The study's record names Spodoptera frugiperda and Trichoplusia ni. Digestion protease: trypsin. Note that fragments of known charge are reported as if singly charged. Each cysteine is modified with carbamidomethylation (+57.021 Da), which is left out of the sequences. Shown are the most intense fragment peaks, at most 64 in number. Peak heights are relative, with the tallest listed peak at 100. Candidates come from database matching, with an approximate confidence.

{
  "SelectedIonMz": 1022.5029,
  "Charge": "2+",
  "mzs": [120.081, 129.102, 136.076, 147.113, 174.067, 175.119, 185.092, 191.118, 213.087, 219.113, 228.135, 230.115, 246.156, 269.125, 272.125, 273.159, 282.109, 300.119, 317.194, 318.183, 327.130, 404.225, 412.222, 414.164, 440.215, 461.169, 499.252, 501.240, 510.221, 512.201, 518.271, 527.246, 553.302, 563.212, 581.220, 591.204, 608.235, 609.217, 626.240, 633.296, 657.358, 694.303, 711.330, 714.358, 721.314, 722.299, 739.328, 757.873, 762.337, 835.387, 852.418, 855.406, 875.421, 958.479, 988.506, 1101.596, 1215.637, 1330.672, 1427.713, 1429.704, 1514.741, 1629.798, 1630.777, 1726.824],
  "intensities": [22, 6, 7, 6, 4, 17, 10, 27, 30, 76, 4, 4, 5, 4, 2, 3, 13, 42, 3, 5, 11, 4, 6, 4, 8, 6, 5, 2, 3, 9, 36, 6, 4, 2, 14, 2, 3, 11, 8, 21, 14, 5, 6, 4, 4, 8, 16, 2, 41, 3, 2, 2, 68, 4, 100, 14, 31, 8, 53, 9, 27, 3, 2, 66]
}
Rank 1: FAVPDSPDNILLEDNSAAR, probability 0.99
Mods: none
Mass error: +0.2 ppm
Intensity explained: 82%
Bond coverage: 16 of 18
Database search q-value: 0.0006
Fragment assignments:
imm(F) 120.081
y_1 175.119
internal-SP 185.092
a_2 191.118
internal-PD 213.087
b_2 219.113
internal-NI 228.135
internal-SAA 230.115
y_2 246.156
internal-PDS-18 282.109
internal-PDS 300.119
y_3 317.194
b_3 318.183
internal-PDN 327.130
y_4 404.225
internal-SPDN 414.164
internal-PDNI 440.215
y_5-17 501.240
internal-PDSPD 512.201
y_5 518.271
internal-PDNIL 553.302
internal-PDSPDN 626.240
y_6 633.296
y_14^2+ 757.873
y_7 762.337
y_16-17^2+ 855.406
y_8 875.421
y_9 988.506
y_10 1101.596
y_11 1215.637
y_12 1330.672
y_13 1427.713
y_14 1514.741
y_16 1726.824